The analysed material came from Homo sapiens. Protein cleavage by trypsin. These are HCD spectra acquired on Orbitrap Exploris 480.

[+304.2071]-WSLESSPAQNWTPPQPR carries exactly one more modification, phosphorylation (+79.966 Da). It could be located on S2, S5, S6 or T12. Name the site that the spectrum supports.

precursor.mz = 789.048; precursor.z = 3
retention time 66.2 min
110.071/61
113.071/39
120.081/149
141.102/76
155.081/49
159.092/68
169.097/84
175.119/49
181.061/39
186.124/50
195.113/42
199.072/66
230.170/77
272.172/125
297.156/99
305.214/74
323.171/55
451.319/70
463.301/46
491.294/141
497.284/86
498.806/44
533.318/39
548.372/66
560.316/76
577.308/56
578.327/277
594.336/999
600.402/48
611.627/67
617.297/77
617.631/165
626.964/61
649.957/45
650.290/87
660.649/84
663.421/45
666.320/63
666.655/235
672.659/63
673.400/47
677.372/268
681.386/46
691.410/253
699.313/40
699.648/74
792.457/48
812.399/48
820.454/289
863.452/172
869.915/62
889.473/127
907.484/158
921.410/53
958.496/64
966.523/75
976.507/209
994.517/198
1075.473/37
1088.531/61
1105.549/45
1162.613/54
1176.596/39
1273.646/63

It is T12, and not S6, that fits b6 at 994.517, y8 at 1075.473 and b8 at 1162.613. b5 at 907.484, b6 at 994.517 and b8 at 1162.613 can be explained by T12 but not by S5. Fits T12, not S2: b2 at 578.327, b3 at 691.410 and b4 at 820.454. The peptide is [+304.2071]-WSLESSPAQNWT[+79.9663]PPQPR; the site is T12.

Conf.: confident, 99%
Labelled peaks:
  141.102 internal PA-CO
  159.092 immonium W
  169.097 internal PA
  175.119 y1
  195.113 internal PP
  272.172 y2
  297.156 internal PAQ
  305.214 whole tag
  323.171 internal PPQ
  463.301 a1
  491.294 b1
  497.284 y4
  560.316 b2-H2O
  577.308 y5-NH3
  578.327 b2
  594.336 y5
  663.421 a3
  673.400 b3-H2O
  677.372 y6-H3PO4
  691.410 b3
  792.457 a4
  820.454 b4
  863.452 y7-H3PO4
  889.473 b5-H2O
  907.484 b5
  966.523 a6
  976.507 b6-H2O
  994.517 b6
  1075.473 y8
  1105.549 y9-H3PO4
  1162.613 b8
  1176.596 y10-H3PO4
  1273.646 b9-NH3